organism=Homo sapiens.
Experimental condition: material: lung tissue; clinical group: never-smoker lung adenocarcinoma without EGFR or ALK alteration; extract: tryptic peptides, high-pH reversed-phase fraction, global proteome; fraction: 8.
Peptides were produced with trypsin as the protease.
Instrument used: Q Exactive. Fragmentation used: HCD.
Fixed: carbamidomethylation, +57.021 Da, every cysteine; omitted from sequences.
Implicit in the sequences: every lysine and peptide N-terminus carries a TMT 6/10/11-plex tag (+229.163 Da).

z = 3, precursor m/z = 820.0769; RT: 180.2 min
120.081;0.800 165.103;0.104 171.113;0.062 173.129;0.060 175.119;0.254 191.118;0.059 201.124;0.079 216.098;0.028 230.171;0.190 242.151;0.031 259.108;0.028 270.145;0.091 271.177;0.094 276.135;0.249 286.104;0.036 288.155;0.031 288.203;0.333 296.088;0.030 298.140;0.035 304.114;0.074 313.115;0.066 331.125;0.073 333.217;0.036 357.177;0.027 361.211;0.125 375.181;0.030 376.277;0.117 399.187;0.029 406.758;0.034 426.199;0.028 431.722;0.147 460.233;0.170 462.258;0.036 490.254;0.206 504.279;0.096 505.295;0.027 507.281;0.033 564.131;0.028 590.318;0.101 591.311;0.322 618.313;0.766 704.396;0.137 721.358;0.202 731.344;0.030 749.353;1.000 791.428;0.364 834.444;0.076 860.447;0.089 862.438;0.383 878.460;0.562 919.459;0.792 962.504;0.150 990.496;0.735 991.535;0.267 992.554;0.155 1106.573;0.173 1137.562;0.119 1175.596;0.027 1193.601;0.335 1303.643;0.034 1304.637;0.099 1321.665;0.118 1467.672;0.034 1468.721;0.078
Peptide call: MEQMLGAFQSDLSSISSEIR (confidence 99%)
Elemental formula: C101[13C]4H173N26[15N]O36S2
Share of listed intensity explained: 90%
Bonds covered: 18 of 19
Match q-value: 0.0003
Organism: Homo sapiens
Observed mass: 2457.209 Da
Explained peaks:
120.081;0.800[F immonium] 165.103;0.104[?] 171.113;0.062[internal-LG] 173.129;0.060[internal-LS-CO] 175.119;0.254[y(1)] 191.118;0.059[?] 201.124;0.079[internal-LS] 216.098;0.028[internal-QS] 230.171;0.190[whole tag] 242.151;0.031[internal-LGA] 259.108;0.028[?] 270.145;0.091[internal-LSS-H2O] 271.177;0.094[y(2)-NH3] 276.135;0.249[internal-FQ] 286.104;0.036[internal-SSE-H2O] 288.155;0.031[internal-LSS] 288.203;0.333[y(2)] 296.088;0.030[?] 298.140;0.035[?] 304.114;0.074[internal-SSE] 313.115;0.066[internal-QSD-H2O] 331.125;0.073[internal-QSD] 333.217;0.036[a(1)] 357.177;0.027[?] 361.211;0.125[b(1)] 375.181;0.030[?] 376.277;0.117[?] 399.187;0.029[?] 406.758;0.034[?] 426.199;0.028[?] 431.722;0.147[?] 460.233;0.170[?] 462.258;0.036[a(2)] 490.254;0.206[b(2)] 504.279;0.096[y(4)] 505.295;0.027[?] 507.281;0.033[?] 564.131;0.028[?] 590.318;0.101[a(3)] 591.311;0.322[y(5)] 618.313;0.766[b(3)] 704.396;0.137[y(6)] 721.358;0.202[a(4)] 731.344;0.030[b(4)-H2O] 749.353;1.000[b(4)] 791.428;0.364[y(7)] 834.444;0.076[a(5)] 860.447;0.089[y(8)-H2O] 862.438;0.383[b(5)] 878.460;0.562[y(8)] 919.459;0.792[b(6)] 962.504;0.150[a(7)] 990.496;0.735[b(7)] 991.535;0.267[y(9)] 992.554;0.155[?] 1106.573;0.173[y(10)] 1137.562;0.119[b(8)] 1175.596;0.027[y(11)-H2O] 1193.601;0.335[y(11)] 1303.643;0.034[y(12)-H2O] 1304.637;0.099[y(12)-NH3] 1321.665;0.118[y(12)] 1467.672;0.034[b(11)] 1468.721;0.078[y(13)]